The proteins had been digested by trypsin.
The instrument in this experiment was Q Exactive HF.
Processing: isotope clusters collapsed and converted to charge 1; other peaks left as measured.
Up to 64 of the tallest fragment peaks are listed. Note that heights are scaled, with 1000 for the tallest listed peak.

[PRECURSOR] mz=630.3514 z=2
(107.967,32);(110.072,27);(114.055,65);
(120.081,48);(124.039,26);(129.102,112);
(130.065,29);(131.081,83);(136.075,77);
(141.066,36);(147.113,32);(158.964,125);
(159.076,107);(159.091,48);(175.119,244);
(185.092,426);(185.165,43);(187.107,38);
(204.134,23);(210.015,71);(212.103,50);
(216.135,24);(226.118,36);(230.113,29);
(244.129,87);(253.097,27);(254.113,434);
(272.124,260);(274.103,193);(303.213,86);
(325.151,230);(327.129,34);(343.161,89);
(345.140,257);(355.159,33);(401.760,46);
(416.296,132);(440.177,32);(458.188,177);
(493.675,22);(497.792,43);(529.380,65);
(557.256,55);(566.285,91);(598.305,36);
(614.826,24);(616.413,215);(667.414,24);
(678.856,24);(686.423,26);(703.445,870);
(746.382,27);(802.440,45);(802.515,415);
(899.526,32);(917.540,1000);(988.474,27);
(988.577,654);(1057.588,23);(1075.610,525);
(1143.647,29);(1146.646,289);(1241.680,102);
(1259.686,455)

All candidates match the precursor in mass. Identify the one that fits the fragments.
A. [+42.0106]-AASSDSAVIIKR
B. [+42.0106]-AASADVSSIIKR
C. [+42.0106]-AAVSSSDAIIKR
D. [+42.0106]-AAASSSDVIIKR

Candidate B: [+42.0106]-AASADVSSIIKR. Matches (b and y ions) = 10 for A, 18 for B, 8 for C and 10 for D.

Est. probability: 99%
Identified fragments: 114.055 = b1, 131.081 = internal AS-CO, 141.066 = internal AS-H2O, 159.076 = internal AS, 175.119 = y1, 185.092 = b2, 187.107 = internal VS, 212.103 = internal ASA-H2O, 230.113 = internal ASA, 244.129 = a3, 254.113 = b3-H2O, 272.124 = b3, 274.103 = internal SAD, 303.213 = y2, 325.151 = b4-H2O, 343.161 = b4, 345.140 = internal ASAD, 401.760 = y7++, 416.296 = y3, 440.177 = b5-H2O, 458.188 = b5, 529.380 = y4, 557.256 = b6, 616.413 = y5, 686.423 = y6-NH3, 703.445 = y6, 802.515 = y7, 899.526 = y8-H2O, 917.540 = y8, 988.577 = y9, 1075.610 = y10, 1146.646 = y11, 1259.686 = prec